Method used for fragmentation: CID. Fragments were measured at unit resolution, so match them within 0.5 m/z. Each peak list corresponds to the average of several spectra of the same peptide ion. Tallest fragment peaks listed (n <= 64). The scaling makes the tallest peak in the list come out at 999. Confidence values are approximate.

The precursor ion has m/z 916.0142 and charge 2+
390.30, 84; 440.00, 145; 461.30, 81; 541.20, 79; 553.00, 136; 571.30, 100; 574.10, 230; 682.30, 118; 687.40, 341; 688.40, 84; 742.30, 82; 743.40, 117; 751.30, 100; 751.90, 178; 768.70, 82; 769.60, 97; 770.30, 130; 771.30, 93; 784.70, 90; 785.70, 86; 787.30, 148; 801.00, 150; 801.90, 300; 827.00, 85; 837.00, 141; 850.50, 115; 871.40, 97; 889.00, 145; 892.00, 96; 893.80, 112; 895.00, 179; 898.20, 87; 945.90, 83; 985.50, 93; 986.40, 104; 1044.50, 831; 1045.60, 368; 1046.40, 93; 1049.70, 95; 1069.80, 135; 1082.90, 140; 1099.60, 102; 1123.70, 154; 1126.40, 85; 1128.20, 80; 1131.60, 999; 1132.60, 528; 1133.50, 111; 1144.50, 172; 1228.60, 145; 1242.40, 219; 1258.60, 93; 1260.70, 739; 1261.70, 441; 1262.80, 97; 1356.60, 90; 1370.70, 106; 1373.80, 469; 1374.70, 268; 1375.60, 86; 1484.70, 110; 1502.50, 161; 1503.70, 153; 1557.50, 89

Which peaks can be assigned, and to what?
390.30 = y3, 440.00 = b5-H2O, 461.30 = y4, 571.30 = b6, 574.10 = y5, 682.30 = b7-H2O, 687.40 = y6, 688.40 = y6 isotope, 751.90 = y13++, 787.30 = b8, 801.90 = y14++, 837.00 = y15++, 1044.50 = y9, 1045.60 = y9 isotope, 1126.40 = b11-H2O, 1131.60 = y10, 1132.60 = y10 isotope, 1144.50 = b11, 1260.70 = y11, 1261.70 = y11 isotope, 1370.70 = b13, 1373.80 = y12, 1374.70 = y12 isotope, 1484.70 = y13-H2O

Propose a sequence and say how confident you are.
TGAVELESPFILLADKK
Posterior probability: 99%

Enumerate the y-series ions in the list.
y3, y4, y5, y6, y9, y10, y11, y12, y13, y14 and y15.